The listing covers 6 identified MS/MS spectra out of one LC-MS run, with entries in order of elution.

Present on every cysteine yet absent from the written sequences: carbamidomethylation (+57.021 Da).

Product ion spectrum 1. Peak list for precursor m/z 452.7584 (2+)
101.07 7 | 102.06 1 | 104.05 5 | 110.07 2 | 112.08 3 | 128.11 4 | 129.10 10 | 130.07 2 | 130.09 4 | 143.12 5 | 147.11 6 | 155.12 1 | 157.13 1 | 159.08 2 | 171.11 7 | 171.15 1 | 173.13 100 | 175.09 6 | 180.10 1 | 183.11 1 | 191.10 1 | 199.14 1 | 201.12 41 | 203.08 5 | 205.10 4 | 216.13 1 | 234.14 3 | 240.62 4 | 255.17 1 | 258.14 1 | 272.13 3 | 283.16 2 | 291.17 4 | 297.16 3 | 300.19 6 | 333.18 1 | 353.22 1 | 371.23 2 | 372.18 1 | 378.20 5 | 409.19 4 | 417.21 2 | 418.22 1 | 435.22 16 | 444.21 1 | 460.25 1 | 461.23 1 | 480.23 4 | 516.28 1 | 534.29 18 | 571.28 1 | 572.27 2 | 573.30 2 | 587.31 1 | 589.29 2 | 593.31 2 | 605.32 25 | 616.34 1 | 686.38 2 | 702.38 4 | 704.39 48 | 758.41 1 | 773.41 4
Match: TVVAVGSGSK
Confidence: confident, 99%
Molecular formula: C38H69N11O14; Neutral mass: 903.502 Da
Peak identities:
mz,ion
129.10,y1-H2O
130.09,y1-NH3
143.12,int(VA-CO)
147.11,y1
171.11,int(VA)
171.15,int(VV-CO)
173.13,a2
183.11,b2-H2O
199.14,int(VV)
201.12,b2
216.13,y2-H2O
234.14,y2
291.17,y3
300.19,b3
353.22,b4-H2O
371.23,b4
378.20,y4
417.21,y5-H2O
435.22,y5
516.28,y6-H2O
534.29,y6
587.31,y7-H2O
605.32,y7
686.38,y8-H2O
704.39,y8

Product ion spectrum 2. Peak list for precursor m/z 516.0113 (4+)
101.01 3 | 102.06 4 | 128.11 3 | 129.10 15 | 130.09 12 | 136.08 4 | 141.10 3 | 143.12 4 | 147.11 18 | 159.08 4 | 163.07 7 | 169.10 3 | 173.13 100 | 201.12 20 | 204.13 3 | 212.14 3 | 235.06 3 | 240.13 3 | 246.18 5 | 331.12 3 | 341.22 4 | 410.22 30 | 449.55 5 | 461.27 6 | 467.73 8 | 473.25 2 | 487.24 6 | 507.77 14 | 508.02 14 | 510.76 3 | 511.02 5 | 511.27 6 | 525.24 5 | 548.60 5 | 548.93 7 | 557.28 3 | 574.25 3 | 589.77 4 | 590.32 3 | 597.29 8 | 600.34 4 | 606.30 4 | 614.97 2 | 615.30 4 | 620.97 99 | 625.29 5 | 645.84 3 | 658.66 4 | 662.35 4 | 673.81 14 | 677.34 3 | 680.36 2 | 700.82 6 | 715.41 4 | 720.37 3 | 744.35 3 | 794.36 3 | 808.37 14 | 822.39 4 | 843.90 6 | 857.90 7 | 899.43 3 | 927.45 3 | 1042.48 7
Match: SLAVRSTPAEDDSRDSQVK
Confidence: confident, 99%
Molecular formula: C83H141N27O34; Neutral mass: 2060.016 Da
Peak identities:
mz,ion
102.06,immonium E
129.10,y1-H2O
130.09,y1-NH3
141.10,int(PA-CO)
147.11,y1
169.10,int(PA)
173.13,a2
201.12,b2
246.18,y2
331.12,int(DSQ)
410.22,y7 2+
449.55,y12 3+
461.27,y4
467.73,y8 2+
525.24,y9 2+
589.77,y10 2+
597.29,y16 3+
620.97,y17 3+
625.29,y11 2+
658.66,y18 3+
673.81,y12 2+
715.41,b7

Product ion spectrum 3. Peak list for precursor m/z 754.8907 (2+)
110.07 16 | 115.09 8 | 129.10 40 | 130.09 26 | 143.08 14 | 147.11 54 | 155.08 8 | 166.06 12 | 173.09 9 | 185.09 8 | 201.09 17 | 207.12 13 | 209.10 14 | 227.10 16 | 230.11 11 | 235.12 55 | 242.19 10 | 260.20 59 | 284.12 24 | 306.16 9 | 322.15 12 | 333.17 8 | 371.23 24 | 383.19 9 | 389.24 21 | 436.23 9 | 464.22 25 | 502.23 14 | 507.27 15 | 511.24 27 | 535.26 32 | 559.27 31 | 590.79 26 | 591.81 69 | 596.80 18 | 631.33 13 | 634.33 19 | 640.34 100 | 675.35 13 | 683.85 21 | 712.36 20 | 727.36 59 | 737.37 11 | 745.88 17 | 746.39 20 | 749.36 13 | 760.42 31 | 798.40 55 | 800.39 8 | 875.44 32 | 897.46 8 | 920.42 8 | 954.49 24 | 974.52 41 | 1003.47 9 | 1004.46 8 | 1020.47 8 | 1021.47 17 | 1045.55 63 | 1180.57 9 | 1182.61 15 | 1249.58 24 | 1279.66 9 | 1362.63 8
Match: AASPHAVDGNTVELK
Confidence: confident, 99%
Molecular formula: C64H105N19O23; Neutral mass: 1507.767 Da
Peak identities:
mz,ion
110.07,immonium H
115.09,a2
129.10,y1-H2O
130.09,y1-NH3
143.08,b2
147.11,y1
185.09,int(SP)
207.12,int(PH-CO)
209.10,int(HA)
230.11,b3
235.12,int(PH)
242.19,y2-H2O
260.20,y2
306.16,int(PHA)
322.15,int(SPH)
371.23,y3-H2O
389.24,y3
436.23,a5
464.22,b5
502.23,b11-H2O 2+
507.27,a6
511.24,b11 2+
535.26,b6
591.81,y11 2+
631.33,y12-H2O 2+
634.33,b7
640.34,y12 2+
683.85,y13 2+
745.88,parent-H2O 2+
746.39,parent-H2O 2+ M+1
749.36,b8
760.42,y7
875.44,y8
920.42,b10
974.52,y9
1003.47,b11-H2O
1021.47,b11
1045.55,y10
1182.61,y11
1249.58,b13
1279.66,y12

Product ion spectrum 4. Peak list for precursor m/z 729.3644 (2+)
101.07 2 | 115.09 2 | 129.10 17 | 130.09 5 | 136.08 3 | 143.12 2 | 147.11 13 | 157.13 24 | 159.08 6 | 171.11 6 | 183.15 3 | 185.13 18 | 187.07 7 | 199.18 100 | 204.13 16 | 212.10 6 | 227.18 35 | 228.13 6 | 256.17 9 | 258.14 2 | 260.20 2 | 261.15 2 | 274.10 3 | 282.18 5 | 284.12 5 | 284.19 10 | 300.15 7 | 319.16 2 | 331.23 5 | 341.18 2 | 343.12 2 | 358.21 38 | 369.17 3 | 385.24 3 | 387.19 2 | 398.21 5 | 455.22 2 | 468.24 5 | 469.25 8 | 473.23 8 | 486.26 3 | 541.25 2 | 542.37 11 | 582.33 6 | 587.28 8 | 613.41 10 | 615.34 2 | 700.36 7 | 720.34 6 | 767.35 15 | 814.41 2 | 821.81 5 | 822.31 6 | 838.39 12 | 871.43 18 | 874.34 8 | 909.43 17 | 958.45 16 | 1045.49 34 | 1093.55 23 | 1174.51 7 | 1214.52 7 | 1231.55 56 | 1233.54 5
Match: LIGESSGNLNDPNK
Confidence: confident, 99%
Molecular formula: C60H100N18O24; Neutral mass: 1456.714 Da
Peak identities:
mz,ion
129.10,y1-H2O
130.09,y1-NH3
143.12,int(IG-CO)
147.11,y1
159.08,int(GE-CO)
171.11,int(IG)
187.07,int(GE)
199.18,a2
212.10,int(PN)
227.18,b2
228.13,int(NL)
261.15,y2
274.10,int(GES)
284.19,b3
300.15,int(IGE)
341.18,y3-NH3
358.21,y3
387.19,int(IGES)
455.22,y4-H2O
473.23,y4
587.28,y5
700.36,y6
814.41,y7
871.43,y8
958.45,y9
1045.49,y10
1214.52,y12-NH3
1231.55,y12

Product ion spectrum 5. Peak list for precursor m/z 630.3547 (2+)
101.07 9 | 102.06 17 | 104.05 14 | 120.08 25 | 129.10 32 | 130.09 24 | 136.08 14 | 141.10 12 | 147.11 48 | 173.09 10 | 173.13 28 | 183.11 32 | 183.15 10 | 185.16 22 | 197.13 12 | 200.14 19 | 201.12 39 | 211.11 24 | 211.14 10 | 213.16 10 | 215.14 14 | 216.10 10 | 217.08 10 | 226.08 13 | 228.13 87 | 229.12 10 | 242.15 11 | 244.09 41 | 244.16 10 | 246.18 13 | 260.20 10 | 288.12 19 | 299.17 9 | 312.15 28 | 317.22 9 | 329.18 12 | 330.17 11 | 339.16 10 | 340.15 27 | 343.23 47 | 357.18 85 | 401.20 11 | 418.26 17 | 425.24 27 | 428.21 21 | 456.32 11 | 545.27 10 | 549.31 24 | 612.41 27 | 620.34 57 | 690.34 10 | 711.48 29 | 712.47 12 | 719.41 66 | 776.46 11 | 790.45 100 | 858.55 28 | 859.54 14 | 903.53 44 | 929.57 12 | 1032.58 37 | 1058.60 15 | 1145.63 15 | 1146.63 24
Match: INELAVAMTAVK
Confidence: confident, 99%
Molecular formula: C55H98N14O17S; Neutral mass: 1258.695 Da
Peak identities:
mz,ion
102.06,immonium E
104.05,immonium M
129.10,y1-H2O
130.09,y1-NH3
147.11,y1
173.09,int(TA)
200.14,a2
211.11,b2-NH3
216.10,int(NE-CO)
226.08,int(NE-H2O)
228.13,b2
242.15,int(AVA)
244.09,int(NE)
246.18,y2
317.22,y3
329.18,a3
339.16,b3-H2O
340.15,b3-NH3
357.18,b3
418.26,y4
428.21,int(NELA)
549.31,y5
620.34,y6
719.41,y7
790.45,y8
903.53,y9
1032.58,y10

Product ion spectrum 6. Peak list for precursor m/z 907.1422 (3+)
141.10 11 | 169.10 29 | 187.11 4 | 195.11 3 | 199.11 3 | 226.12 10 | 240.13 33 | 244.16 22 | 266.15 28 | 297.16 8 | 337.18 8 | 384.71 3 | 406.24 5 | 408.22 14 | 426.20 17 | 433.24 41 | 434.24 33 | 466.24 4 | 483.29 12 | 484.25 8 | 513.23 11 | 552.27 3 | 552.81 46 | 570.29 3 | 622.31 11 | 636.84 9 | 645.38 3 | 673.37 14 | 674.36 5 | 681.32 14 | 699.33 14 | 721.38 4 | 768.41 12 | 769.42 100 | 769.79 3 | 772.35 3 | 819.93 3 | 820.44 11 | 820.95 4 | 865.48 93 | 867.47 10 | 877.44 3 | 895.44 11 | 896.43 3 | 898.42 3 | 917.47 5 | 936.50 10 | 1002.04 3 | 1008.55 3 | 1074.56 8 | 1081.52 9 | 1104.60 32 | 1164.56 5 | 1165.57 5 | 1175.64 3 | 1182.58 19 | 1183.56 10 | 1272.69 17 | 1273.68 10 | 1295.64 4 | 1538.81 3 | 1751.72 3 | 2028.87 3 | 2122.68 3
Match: SVSPQAEPVWTPPAPAPAAPPSTPAAPK
Confidence: confident, 99%
Molecular formula: C125H191N31O37; Neutral mass: 2718.405 Da
Peak identities:
mz,ion
169.10,b2-H2O
187.11,b2
195.11,int(PP)
199.11,int(TP)
226.12,int(PQ)
240.13,int(APA)
244.16,y2
266.15,int(PPA)
297.16,int(PQA)
337.18,int(PAPA)
384.71,y8 2+
408.22,int(PAPAA)
426.20,int(PQAE)
433.24,y9 2+
434.24,int(PPAPA)
483.29,y5
484.25,int(PVWT)
552.27,b6-H2O
552.81,y12 2+
570.29,b6
622.31,int(PQAEPV)
636.84,y14 2+
681.32,b7-H2O
699.33,b7
768.41,y8
769.42,y17 2+
819.93,y18 2+
865.48,y9
877.44,b9-H2O
895.44,b9
936.50,y10
1002.04,y21-H2O 2+
1081.52,b10
1104.60,y12
1164.56,b11-H2O
1165.57,b11-H2O M+1
1175.64,y13
1182.58,b11
1272.69,y14

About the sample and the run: The biological material was derived from Homo sapiens. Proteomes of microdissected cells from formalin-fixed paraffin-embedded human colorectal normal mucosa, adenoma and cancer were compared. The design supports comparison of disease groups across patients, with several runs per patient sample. Recorded for this sample: material: colorectal tissue, microdissected cells (FFPE); clinical group: adenoma. Fragment ions were generated by HCD.